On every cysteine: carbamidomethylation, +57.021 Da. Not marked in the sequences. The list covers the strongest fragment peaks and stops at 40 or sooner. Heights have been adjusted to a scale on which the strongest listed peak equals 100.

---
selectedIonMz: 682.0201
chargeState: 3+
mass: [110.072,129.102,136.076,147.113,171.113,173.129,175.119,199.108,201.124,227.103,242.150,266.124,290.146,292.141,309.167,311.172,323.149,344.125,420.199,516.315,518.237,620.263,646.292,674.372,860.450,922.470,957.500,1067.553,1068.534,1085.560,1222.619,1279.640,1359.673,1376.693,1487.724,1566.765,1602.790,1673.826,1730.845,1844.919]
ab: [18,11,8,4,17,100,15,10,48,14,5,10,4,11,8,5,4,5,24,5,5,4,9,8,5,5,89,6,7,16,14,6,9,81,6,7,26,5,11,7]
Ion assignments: y1 (175.119), y4 (516.315), y8 (860.450), y9 (957.500), y10 (1085.560), y11 (1222.619), y12 (1279.640), y13 (1376.693), y15 (1602.790), y16 (1673.826), y17 (1730.845), y18(2+) (922.470), b2 (201.124), y10-H2O (1067.553), y10-NH3 (1068.534), y13-NH3 (1359.673), y14-H2O (1487.724), a2 (173.129), int(LG) (171.113), int(PE-CO) (199.108), int(PE) (227.103), int(LGA) (242.150), int(HQ) (266.124), int(PGH) (292.141), int(GHQ) (323.149), int(PGHQ) (420.199), int(PEPGH) (518.237), int(PEPGHQ) (646.292), immonium H (110.072)
Leading candidate: TVLGAPEPGHQPSGAEIVER, 99%
Theoretical neutral mass: 2043.0385 Da
Share of listed intensity explained: 89%
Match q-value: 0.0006
Order taken from the database: T1-V2, P6-E7, S13-E16, I17-E19

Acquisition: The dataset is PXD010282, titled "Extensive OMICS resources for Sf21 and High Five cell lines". The study covers Spodoptera frugiperda and Trichoplusia ni. Conditions of this sample: strain: Sf21; material: cells; extract: tryptic peptides, high pH reversed-phase prefractionated; method: MaxQuant Andromeda peak list, HCD FTMS. Protein digestion was performed with trypsin. The software merged each recognised isotope cluster into one peak at charge 1.